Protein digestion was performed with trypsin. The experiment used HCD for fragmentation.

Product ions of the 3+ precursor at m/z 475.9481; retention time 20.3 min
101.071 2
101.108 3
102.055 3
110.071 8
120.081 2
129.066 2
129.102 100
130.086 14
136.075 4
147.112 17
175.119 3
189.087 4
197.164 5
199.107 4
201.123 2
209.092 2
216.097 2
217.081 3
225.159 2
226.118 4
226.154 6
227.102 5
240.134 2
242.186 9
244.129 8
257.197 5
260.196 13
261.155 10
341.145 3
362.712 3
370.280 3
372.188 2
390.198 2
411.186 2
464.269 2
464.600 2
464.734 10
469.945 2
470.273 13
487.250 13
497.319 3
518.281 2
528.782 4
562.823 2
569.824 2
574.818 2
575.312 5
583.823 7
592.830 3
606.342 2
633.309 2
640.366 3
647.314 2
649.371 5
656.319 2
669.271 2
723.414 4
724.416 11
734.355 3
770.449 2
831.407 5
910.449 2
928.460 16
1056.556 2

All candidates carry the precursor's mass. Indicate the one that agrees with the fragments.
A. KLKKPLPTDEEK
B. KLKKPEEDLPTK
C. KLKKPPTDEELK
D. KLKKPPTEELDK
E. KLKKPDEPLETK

The answer is KLKKPPTDEELK, option C.

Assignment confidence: high, 99%
Identified fragments: 101.108 (a1), 102.055 (imm(E)), 129.102 (y1-H2O), 130.086 (y1-NH3), 147.112 (y1), 225.159 (b2-NH3), 242.186 (b2), 260.196 (y2), 370.280 (b3), 411.186 (int(PPTD)), 464.734 (y8^2), 469.945 (precursor-H2O^3), 470.273 (precursor-NH3^3), 518.281 (y4), 528.782 (y9^2), 574.818 (b10-H2O^2), 575.312 (b10-NH3^2), 583.823 (b10^2), 592.830 (y10^2), 633.309 (y5), 640.366 (b11^2), 649.371 (y11^2), 669.271 (int(PPTDEE)), 734.355 (y6), 831.407 (y7), 910.449 (y8-H2O), 928.460 (y8), 1056.556 (y9)